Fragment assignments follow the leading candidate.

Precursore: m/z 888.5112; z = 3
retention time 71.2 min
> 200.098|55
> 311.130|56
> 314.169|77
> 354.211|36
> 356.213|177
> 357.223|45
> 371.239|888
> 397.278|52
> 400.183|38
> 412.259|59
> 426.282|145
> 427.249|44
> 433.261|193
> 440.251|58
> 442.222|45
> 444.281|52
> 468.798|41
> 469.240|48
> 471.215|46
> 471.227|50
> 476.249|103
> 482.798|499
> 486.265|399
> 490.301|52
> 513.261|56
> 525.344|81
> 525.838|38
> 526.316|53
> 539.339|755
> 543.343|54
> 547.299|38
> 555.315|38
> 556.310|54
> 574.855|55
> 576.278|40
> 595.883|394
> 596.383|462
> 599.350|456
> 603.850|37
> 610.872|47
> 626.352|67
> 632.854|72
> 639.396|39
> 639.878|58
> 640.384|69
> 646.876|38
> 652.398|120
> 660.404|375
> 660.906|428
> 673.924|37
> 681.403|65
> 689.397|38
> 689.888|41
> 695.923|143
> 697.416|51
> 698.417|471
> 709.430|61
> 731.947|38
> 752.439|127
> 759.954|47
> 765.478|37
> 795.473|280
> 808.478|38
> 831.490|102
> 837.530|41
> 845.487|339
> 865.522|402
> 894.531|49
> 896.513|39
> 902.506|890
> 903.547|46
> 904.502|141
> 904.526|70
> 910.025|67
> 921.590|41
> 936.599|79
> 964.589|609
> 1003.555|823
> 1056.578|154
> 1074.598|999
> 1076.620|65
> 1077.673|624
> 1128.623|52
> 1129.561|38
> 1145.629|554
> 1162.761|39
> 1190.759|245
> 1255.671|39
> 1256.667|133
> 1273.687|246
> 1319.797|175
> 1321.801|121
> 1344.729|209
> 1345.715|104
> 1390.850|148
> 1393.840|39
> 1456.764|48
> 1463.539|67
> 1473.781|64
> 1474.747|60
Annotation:
371.239: y3 +PVR
486.265: y4 +D
599.350: y5 +I
698.417: y6 +V
845.487: y7 +F
902.506: y8 +G
1003.555: y9 +T
1074.598: y10 +A
1145.629: y11 +A
1273.687: y12 +Q
1344.729: y13 +A
426.282: b4
681.403: b7 +PGT
752.439: b8 +A
865.522: b9 +L
433.261: b9(2+)
964.589: b10 +V
482.798: b10(2+)
1077.673: b11 +L
539.339: b11(2+)
1190.759: b12 +L
595.883: b12(2+)
1319.797: b13 +E
660.404: b13(2+)
1390.850: b14 +A
695.923: b14(2+)
759.954: b15(2+) +Q
795.473: b16(2+) +A
910.025: b19(2+) +ATG
354.211: y3-NH3
469.240: y4-NH3
1056.578: y10-H2O
1255.671: y12-H2O
1256.667: y12-NH3
837.530: a9
936.599: a10
1162.761: a12
314.169: internal LEA
397.278: internal ALVL
400.183: internal EAQA
440.251: internal PGTAL
596.383: b12(2+) iso1
660.906: b13(2+) iso1
Possible peptides:
* GVLRPGTALVLLEAQAATGFVIDPVR (almost certain)
Formula: C121H203N33O34
Calculated mass: 2662.5170 Da
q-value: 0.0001
Protein: Epiplakin (EPPK1, P58107)
Organism: Homo sapiens
Order taken from the database: G1-R4, P5-T7, P24-R26

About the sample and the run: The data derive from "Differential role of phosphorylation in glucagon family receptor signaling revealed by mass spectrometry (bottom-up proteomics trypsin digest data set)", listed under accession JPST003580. Organism: Homo sapiens. The sample: strain: FreeStyle 293-F; material: cells; treatment: vehicle (DMSO); time: 10 min. Digest: trypsin.